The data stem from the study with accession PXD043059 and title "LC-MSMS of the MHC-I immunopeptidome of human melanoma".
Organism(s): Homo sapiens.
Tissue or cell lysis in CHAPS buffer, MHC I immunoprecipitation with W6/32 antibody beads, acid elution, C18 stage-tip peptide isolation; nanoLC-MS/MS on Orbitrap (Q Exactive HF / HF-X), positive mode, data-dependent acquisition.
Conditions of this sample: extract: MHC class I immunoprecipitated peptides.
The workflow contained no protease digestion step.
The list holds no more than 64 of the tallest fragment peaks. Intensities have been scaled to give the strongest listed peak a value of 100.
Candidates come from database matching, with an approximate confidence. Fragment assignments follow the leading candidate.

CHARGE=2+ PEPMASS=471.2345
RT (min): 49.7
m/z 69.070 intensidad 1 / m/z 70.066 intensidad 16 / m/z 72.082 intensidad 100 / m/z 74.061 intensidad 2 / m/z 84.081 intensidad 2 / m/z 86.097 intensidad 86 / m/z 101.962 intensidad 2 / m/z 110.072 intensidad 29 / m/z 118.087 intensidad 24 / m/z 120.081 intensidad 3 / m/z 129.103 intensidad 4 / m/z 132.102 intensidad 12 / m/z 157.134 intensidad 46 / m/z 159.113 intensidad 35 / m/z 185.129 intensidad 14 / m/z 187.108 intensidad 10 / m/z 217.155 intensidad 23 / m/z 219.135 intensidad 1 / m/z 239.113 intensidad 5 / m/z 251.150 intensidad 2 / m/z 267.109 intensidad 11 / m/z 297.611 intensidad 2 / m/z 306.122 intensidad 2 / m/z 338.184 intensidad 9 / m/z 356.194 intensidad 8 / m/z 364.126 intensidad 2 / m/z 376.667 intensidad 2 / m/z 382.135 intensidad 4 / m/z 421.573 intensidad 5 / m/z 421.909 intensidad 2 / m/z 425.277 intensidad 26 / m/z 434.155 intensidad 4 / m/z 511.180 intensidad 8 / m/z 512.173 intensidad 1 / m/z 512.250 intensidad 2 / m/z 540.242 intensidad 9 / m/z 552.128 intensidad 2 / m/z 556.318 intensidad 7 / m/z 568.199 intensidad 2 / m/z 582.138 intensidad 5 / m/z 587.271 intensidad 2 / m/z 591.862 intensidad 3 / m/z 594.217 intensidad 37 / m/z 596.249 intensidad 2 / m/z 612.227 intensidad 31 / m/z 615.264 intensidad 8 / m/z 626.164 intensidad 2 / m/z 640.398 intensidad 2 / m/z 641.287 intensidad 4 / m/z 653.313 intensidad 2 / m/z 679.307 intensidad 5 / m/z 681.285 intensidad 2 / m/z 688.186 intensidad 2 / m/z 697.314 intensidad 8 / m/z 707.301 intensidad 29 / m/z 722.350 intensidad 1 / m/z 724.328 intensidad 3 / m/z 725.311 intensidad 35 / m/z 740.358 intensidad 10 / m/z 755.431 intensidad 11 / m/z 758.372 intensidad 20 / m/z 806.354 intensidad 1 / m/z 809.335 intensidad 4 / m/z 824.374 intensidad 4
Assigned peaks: 118.087 y1 +V | 217.155 y2 +V | 267.109 b2 +HE | 382.135 b3 +D | 511.180 b4 +E | 612.227 b5 +T | 725.311 b6 +I | 824.374 b7 +V | 364.126 b3-H2O | 594.217 b5-H2O | 297.611 b5-H2O^2 | 707.301 b6-H2O | 239.113 a2 | 697.314 a6 | 72.082 immonium V | 74.061 immonium T | 86.097 immonium L/I | 110.072 immonium H
Candidate: HEDETIVV
Confidence: 0.99
Chemical formula: C40H64N10O16; Monoisotopic mass: 940.4502 Da; Precursor mass error: +4.5 ppm; Intensity explained: 58%; Protein: U3 small nucleolar RNA-associated protein 15 homolog (UTP15, Q8TED0); Residues: 299-306; Taxon: Homo sapiens; Observed mass: 940.454 Da